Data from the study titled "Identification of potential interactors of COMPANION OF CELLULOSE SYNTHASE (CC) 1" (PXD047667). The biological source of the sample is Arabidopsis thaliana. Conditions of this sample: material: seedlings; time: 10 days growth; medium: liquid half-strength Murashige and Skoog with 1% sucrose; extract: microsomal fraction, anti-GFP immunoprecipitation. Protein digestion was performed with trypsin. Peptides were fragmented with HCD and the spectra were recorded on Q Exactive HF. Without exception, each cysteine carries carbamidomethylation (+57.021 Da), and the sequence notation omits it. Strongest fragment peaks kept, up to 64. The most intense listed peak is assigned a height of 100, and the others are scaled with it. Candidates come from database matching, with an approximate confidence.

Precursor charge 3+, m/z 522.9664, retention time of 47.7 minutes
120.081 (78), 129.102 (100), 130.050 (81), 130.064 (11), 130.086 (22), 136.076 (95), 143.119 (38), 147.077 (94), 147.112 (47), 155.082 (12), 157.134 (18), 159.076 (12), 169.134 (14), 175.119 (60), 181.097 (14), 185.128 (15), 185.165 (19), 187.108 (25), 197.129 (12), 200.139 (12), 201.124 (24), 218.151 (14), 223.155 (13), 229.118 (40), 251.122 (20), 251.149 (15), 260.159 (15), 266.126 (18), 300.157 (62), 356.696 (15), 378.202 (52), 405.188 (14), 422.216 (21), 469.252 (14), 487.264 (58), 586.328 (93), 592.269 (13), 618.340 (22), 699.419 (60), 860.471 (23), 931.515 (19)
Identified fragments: 129.102 [a1], 175.119 [y1], 378.202 [b6^2+], 405.188 [b3-NH3], 422.216 [b3], 469.252 [y5-H2O], 487.264 [y5], 586.328 [y6], 618.340 [b5], 699.419 [y7]
Peptide: [+43.0058]-LHQPVHLLVGTPGR
P(correct): 0.70
Precursor neutral mass: 1565.877 Da